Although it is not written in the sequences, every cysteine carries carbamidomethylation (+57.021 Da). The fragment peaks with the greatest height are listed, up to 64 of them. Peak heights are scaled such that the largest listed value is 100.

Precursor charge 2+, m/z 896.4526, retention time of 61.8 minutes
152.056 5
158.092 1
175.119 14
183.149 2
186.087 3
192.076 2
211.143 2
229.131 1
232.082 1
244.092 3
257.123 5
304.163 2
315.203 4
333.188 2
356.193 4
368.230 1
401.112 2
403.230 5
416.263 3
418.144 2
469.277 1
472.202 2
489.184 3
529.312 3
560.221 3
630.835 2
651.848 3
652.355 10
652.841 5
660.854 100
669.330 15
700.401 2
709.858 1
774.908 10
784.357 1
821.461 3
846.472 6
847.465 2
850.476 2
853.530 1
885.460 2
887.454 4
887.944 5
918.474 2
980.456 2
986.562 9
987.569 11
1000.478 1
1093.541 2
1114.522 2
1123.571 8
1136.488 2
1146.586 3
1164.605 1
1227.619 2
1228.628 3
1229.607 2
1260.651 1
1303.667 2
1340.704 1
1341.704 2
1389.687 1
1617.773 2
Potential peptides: {"AGDIDPLIGRDHEVER": "high, 99%"}
Formula: C75H122N24O27 | Calculated mass: 1790.8911 Da | Error: -0.3 ppm | Share of listed intensity explained: 61% | Bond coverage: 7 of 15 | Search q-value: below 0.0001 | From protein: ATP-dependent Clp protease, ATP-binding subunit ClpA (clpA, Q5LNN4) | Organism: Ruegeria pomeroyi | Precursor neutral mass: 1790.891 Da
Assigned peaks: y1-NH3 at 158.09; y1 at 175.12; int. PL-CO at 183.15; int. PL at 211.14; b3 at 244.09; y2 at 304.16; y3 at 403.23; b5 at 472.20; y11-H2O++ at 651.85; y11++ at 660.85; y5 at 669.33; y12-NH3++ at 709.86; y13++ at 774.91; y6 at 784.36; parent-H2O++ at 887.45; parent-NH3++ at 887.94; y8-NH3 at 980.46; y9-NH3 at 1093.54; b11 at 1123.57; y11-NH3 at 1303.67; b13 at 1389.69; b15 at 1617.77

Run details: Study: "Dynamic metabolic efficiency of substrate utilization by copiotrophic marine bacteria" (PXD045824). Species in the dataset: Alteromonas macleodii and Ruegeria pomeroyi DSS-3. Proteins were digested with trypsin. The data come from Orbitrap Fusion.